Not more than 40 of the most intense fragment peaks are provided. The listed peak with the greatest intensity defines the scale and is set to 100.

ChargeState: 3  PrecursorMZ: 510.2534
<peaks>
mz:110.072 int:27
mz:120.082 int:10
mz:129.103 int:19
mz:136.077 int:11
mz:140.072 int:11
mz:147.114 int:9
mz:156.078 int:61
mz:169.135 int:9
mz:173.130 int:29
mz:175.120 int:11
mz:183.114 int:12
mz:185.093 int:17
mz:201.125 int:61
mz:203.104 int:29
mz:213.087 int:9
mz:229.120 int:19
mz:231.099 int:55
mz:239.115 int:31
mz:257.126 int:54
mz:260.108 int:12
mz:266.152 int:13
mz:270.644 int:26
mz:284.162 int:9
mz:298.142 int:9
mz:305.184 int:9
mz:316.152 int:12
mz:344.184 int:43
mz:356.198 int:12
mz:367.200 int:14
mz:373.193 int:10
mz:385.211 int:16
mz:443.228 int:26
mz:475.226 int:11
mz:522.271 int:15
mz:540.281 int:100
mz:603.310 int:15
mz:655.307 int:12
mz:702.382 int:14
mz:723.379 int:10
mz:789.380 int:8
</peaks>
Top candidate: TELMQASLDPSVTH (99%)
Mass error: +9.4 ppm; Explained intensity: 83%; Bond coverage: 9 of 13; From protein: Alkaline phosphatase, placental type (ALPP, P05187); Residues: 273-286; Organism: Homo sapiens; Neutral mass: 1527.738 Da
What each peak is: 110.072 -> Imm-H, 156.078 -> y(1)+, 173.130 -> internal SL-CO, 183.114 -> internal SL-H2O, 185.093 -> internal PS, 201.125 -> internal SL, 203.104 -> a(2)+, 213.087 -> b(2)-H2O+, 229.120 -> internal LD, 231.099 -> b(2)+, 239.115 -> y(2)-H2O+, 257.126 -> y(2)+, 260.108 -> internal MQ, 266.152 -> internal PSV-H2O, 270.644 -> y(5)++, 284.162 -> internal PSV, 298.142 -> internal SLD-H2O, 316.152 -> internal SLD, 344.184 -> b(3)+, 356.198 -> y(3)+, 373.193 -> internal LMQ, 385.211 -> internal PSVT, 443.228 -> y(4)+, 475.226 -> b(4)+, 522.271 -> y(5)-H2O+, 540.281 -> y(5)+, 655.307 -> y(6)+

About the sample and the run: The sample is from Homo sapiens. Fragmentation: HCD.